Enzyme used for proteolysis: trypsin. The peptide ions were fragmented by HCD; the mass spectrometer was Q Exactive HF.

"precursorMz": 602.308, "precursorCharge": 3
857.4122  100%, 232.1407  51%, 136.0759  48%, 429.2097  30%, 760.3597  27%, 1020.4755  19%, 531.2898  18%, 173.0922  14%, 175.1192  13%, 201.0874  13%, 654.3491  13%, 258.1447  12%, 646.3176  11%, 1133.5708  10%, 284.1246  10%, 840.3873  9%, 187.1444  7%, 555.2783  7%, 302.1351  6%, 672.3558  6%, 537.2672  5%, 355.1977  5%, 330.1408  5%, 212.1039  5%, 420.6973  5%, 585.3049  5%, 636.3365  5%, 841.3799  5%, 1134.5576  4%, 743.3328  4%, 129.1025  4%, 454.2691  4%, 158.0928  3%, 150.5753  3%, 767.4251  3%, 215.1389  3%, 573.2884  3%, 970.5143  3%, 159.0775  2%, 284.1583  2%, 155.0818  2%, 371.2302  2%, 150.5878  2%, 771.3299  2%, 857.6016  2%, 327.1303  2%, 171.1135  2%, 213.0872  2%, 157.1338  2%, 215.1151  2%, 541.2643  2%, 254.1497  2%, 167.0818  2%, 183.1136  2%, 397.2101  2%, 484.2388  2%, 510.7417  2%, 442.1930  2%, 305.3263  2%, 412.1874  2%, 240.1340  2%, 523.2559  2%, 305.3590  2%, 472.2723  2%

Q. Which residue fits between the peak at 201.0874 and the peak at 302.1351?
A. Difference 101.0477, in line with threonine (T) (residue mass 101.0477).

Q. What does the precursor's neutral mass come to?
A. Take the m/z, subtract 1.00728, multiply what remains by 3, and you get 1803.902 Da.

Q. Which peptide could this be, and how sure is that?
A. AETISAVLYPNDNLER
Reliability: 99%

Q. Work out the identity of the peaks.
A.
136.0759	immonium Y
158.0928	y1-NH3+
159.0775	SA internal
171.1135	AV internal
173.0922	a2+
175.1192	y1+
187.1444	TI-CO internal
201.0874	b2+
212.1039	PN internal
215.1389	TI internal
240.1340	SAV-H2O internal
258.1447	SAV internal
284.1246	b3-H2O+
302.1351	b3+
327.1303	PND internal
371.2302	ISAV internal
397.2101	b4-H2O+
420.6973	y7-NH3++
429.2097	y7++
484.2388	b5-H2O+
510.7417	y8++
531.2898	y4+
555.2783	b6-H2O+
573.2884	b6+
646.3176	y5+
654.3491	b7-H2O+
672.3558	b7+
743.3328	y6-NH3+
760.3597	y6+
767.4251	b8-H2O+
840.3873	y7-NH3+
857.4122	y7+
1020.4755	y8+

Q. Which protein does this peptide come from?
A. Alpha-1,4 glucan phosphorylase (VDGE_08981, A0A444S5B1), residues 375 to 390; number of other genes with the same peptide: 1.

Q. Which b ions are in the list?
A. b2, b3, b6 and b7.

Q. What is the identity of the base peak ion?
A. At m/z 857.4122: y7+, corresponding to the last 7 residues (PNDNLER), charge 1+.